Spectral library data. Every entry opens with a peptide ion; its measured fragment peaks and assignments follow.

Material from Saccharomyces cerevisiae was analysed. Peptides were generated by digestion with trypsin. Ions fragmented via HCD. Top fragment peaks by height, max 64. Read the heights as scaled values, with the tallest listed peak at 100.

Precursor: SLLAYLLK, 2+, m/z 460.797
110.710,2 / 120.081,3 / 128.108,3 / 129.102,13 y1-H2O+ / 130.087,8 y1-NH3+ / 136.077,9 imm. Y / 147.114,7 y1+ / 149.046,4 / 170.118,5 / 173.129,100 a2+
173.148,5 / 175.120,3 / 185.131,3 int LA / 191.023,4 / 199.182,3 / 201.125,17 b2+ / 202.587,3 / 212.271,3 / 235.110,6 int AY / 238.636,3
260.199,7 y2+ / 314.211,3 b3+ / 341.020,4 / 348.194,16 int LAY / 349.663,3 / 373.284,4 y3+ / 382.045,3 / 383.208,5 / 405.182,3 / 406.210,11
406.706,3 / 447.733,4 / 452.726,6 / 470.254,24 / 470.741,9 / 504.267,4 / 512.267,11 / 525.773,7 / 526.261,4 / 527.270,7
527.773,8 / 536.347,6 y4+ / 547.785,8 / 570.791,3 / 582.811,6 / 591.314,8 / 604.329,8 / 607.382,9 y5+ / 608.395,3 / 613.271,3
720.471,16 y6+
Reliability: 0.99

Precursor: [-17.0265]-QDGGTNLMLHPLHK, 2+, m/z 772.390
110.072,63 imm. H / 110.120,11 / 129.103,31 y1-H2O+ / 136.077,13 / 147.114,19 y1+ / 156.079,11 / 175.120,20 / 206.049,11 / 214.119,12 / 284.172,26 y2+
285.158,30 / 295.107,13 / 313.119,13 a4+ / 341.111,14 b4+ / 377.160,13 / 378.142,20 / 385.174,11 / 395.169,18 / 397.261,14 y3+ / 398.244,26
424.147,24 b5-H2O+ / 442.157,17 b5+ / 494.314,100 y4+ / 495.193,13 / 495.310,11 / 538.195,32 b6-H2O+ / 556.206,23 b6+ / 613.354,16 / 631.375,20 y5+ / 651.295,13
655.249,19 / 656.240,53 / 669.290,75 b7+ / 673.267,38 / 708.338,87 / 744.326,16 / 744.472,19 / 763.409,11 / 763.875,17 p-NH3++ / 875.499,27 y7+
935.498,21 / 936.498,24 / 988.579,22 y8+ / 998.587,14 / 1007.551,12 / 1102.628,15 y9+ / 1300.698,11 y12-NH3+
Reliability: 0.99

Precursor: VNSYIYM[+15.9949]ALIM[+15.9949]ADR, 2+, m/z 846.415
102.056,16 / 110.072,42 / 111.084,17 / 120.081,42 / 129.103,46 / 136.077,55 imm. Y / 147.113,19 / 175.120,39 y1+ / 198.551,18 / 201.124,20
214.119,48 b2+ / 243.112,23 / 249.161,17 / 275.857,15 / 283.142,38 b3-H2O+ / 290.672,16 / 301.153,26 b3+ / 311.104,20 / 344.924,16 / 361.185,18 y3+
365.149,25 int NSY / 419.196,35 / 446.197,17 / 508.220,16 y4+ / 621.305,19 y5+ / 734.388,20 y6+ / 805.430,30 y7+ / 824.453,20 / 829.427,22 / 888.471,29 y8-CH4SO+
953.487,21 / 987.533,57 / 1051.517,100 / 1052.534,25 / 1115.530,52 y9+ / 1164.625,42 / 1229.637,19
Reliability: 0.99